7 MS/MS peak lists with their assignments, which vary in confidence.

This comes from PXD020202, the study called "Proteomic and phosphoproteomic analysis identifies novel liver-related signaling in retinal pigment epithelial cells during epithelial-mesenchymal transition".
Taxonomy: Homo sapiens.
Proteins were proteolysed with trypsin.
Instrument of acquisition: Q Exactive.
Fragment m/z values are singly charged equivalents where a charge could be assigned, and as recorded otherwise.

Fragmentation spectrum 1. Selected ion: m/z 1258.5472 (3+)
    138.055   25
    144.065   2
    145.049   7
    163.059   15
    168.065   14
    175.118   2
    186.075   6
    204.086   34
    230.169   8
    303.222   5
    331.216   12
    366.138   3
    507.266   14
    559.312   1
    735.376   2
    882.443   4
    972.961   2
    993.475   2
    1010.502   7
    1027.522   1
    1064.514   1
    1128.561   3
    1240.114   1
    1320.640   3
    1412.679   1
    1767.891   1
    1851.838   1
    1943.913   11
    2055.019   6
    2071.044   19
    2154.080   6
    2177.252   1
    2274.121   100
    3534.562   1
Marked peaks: 138.055 HexNAc fragment, 144.065 HexNAc fragment, 168.065 HexNAc-2H2O, 175.118 y1, 186.075 HexNAc-H2O, 204.086 HexNAc, 230.169 cleaved tag, 303.222 a1, 331.216 b1, 366.138 HexHexNAc, 507.266 y4, 559.312 b3, 735.376 y6, 882.443 y7, 993.475 y8-NH3, 1010.502 y8, 2071.044 Y0, 2274.121 Y1
Sequence: (+229.16)-TPMTN(+1702.58)SSIQFLDNAFR
Conf.: probable

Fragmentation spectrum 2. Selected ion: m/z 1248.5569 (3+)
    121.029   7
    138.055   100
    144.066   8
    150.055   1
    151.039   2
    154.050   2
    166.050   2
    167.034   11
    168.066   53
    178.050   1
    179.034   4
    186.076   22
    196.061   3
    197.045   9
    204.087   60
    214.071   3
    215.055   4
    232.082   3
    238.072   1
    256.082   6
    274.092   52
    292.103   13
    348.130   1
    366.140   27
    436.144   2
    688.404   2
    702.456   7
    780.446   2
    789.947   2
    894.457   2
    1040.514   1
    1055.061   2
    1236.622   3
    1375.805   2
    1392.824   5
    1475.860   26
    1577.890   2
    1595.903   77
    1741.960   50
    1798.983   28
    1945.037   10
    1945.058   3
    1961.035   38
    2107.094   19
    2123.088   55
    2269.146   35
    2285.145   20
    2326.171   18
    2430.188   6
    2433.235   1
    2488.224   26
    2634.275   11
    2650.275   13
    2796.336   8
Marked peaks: no ion series assigned
Sequence: none found

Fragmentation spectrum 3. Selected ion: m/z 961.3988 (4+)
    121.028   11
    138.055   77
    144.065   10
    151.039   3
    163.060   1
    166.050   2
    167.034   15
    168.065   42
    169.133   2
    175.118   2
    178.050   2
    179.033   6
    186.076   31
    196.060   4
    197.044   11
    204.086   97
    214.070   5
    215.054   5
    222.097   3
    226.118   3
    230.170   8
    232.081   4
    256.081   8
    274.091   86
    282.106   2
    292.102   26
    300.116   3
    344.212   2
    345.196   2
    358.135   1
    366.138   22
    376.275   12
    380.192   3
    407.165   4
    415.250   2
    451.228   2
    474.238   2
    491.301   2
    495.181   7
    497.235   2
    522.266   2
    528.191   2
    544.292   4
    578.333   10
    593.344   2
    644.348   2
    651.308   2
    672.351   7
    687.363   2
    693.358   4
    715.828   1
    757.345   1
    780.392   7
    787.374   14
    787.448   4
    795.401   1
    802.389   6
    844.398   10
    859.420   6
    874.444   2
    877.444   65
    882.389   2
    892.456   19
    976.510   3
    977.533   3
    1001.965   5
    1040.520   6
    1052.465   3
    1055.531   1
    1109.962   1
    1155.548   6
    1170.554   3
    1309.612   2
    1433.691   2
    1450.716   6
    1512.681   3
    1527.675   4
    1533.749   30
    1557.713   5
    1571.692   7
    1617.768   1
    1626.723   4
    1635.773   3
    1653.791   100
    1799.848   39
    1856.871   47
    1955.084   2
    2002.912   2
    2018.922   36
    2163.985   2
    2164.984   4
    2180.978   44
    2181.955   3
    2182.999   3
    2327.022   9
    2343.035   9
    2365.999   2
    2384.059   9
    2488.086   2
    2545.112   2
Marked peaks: 138.055 HexNAc fragment, 144.065 HexNAc fragment, 168.065 HexNAc-2H2O, 175.118 y1, 186.076 HexNAc-H2O, 204.086 HexNAc, 230.170 cleaved tag, 274.091 NeuAc-H2O, 292.102 NeuAc, 345.196 b1, 366.138 HexHexNAc, 474.238 b2, 528.191 Hex2HexNAc, 644.348 b4, 1001.965 Y2+Fuc++, 1450.716 Y0, 1653.791 Y1, 1799.848 Y1+Fuc, 1856.871 Y2, 2002.912 Y2+Fuc, 2018.922 Y3, 2180.978 Y4, 2343.035 Y5
Sequence: (+229.16)-DEGLC(+57.02)SAN(+2391.86)VTR
Conf.: probable

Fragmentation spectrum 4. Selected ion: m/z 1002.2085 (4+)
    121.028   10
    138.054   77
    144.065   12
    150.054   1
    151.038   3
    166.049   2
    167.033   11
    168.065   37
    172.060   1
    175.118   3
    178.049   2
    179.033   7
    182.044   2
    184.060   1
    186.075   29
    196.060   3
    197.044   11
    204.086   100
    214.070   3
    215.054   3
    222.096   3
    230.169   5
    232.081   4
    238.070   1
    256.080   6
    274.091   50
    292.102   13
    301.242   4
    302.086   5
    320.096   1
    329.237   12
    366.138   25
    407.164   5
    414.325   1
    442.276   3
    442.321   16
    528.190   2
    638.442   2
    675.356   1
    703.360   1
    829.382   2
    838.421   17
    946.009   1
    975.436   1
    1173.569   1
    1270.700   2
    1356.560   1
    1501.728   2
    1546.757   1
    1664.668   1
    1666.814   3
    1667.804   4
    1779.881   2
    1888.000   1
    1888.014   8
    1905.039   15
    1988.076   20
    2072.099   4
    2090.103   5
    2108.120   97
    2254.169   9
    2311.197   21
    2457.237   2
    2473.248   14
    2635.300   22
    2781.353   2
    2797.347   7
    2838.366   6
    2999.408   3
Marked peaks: 138.054 HexNAc fragment, 144.065 HexNAc fragment, 168.065 HexNAc-2H2O, 175.118 y1, 186.075 HexNAc-H2O, 204.086 HexNAc, 230.169 cleaved tag, 274.091 NeuAc-H2O, 292.102 NeuAc, 301.242 a1, 329.237 b1, 366.138 HexHexNAc, 414.325 a2, 442.321 b2, 528.190 Hex2HexNAc, 638.442 b4, 675.356 y5, 838.421 y6, 1905.039 Y0, 2108.120 Y1, 2254.169 Y1+Fuc, 2311.197 Y2, 2457.237 Y2+Fuc, 2473.248 Y3, 2635.300 Y4, 2797.347 Y5
Sequence: (+229.16)-VLPVN(+2100.76)VTDYC(+57.02)QLVR
Conf.: probable

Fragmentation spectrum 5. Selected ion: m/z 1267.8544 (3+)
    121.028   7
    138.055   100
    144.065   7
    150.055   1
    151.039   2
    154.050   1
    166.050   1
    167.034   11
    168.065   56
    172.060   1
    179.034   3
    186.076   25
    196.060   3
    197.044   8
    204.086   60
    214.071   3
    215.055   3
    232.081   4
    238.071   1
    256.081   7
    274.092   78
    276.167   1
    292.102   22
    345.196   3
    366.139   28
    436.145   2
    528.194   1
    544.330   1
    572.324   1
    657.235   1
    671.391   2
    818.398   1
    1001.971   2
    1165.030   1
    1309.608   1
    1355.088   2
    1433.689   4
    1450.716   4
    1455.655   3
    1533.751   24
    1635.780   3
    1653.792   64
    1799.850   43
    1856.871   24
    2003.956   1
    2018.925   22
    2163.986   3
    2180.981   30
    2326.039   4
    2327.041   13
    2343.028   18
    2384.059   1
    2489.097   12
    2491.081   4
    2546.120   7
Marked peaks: 138.055 HexNAc fragment, 144.065 HexNAc fragment, 168.065 HexNAc-2H2O, 186.076 HexNAc-H2O, 204.086 HexNAc, 274.092 NeuAc-H2O, 276.167 y2, 292.102 NeuAc, 345.196 b1, 366.139 HexHexNAc, 528.194 Hex2HexNAc, 544.330 a4, 572.324 b4, 657.235 HexHexNAcNeuAc, 671.391 b5, 1001.971 Y2+Fuc++, 1450.716 Y0, 1653.792 Y1, 1799.850 Y1+Fuc, 1856.871 Y2, 2018.925 Y3, 2180.981 Y4, 2343.028 Y5
Sequence: (+229.16)-DAGVVC(+57.02)TN(+2350.83)ETR
Conf.: probable

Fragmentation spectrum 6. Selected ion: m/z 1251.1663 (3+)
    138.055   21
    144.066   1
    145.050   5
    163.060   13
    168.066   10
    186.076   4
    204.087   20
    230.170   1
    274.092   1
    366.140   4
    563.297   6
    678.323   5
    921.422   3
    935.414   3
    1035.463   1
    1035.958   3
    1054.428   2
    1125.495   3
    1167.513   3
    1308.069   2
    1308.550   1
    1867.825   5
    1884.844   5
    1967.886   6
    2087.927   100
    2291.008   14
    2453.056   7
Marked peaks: 138.055 HexNAc fragment, 144.066 HexNAc fragment, 168.066 HexNAc-2H2O, 186.076 HexNAc-H2O, 204.087 HexNAc, 230.170 cleaved tag, 366.140 HexHexNAc, 563.297 y5, 678.323 y6, 1054.428 y9, 1167.513 y10, 1308.069 Y4++, 1884.844 Y0, 2087.927 Y1, 2291.008 Y2, 2453.056 Y3
Sequence: (+229.16)-N(+1864.63)VC(+57.02)DIC(+57.02)TDDLMGSR as its M+2 isotope
Conf.: probable

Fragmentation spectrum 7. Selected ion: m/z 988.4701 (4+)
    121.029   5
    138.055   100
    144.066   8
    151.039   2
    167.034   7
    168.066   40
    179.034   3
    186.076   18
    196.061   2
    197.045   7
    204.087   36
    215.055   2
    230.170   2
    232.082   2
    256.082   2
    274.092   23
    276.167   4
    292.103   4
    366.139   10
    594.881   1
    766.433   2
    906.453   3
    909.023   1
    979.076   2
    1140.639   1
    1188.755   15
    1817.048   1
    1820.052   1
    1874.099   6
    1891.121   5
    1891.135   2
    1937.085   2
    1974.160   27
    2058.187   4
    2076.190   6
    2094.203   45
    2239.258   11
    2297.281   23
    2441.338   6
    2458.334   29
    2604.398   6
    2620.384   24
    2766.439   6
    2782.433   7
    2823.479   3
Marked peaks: 138.055 HexNAc fragment, 144.066 HexNAc fragment, 168.066 HexNAc-2H2O, 186.076 HexNAc-H2O, 204.087 HexNAc, 230.170 cleaved tag, 274.092 NeuAc-H2O, 276.167 y2, 292.103 NeuAc, 366.139 HexHexNAc, 594.881 b4++, 766.433 Y2+++, 1188.755 b4, 1891.121 Y0, 2094.203 Y1, 2297.281 Y2
Sequence: (+229.16)-K(+229.16)K(+229.16)EDALNETR with an N-glycan of about 2060 Da, composition not settled
Conf.: probable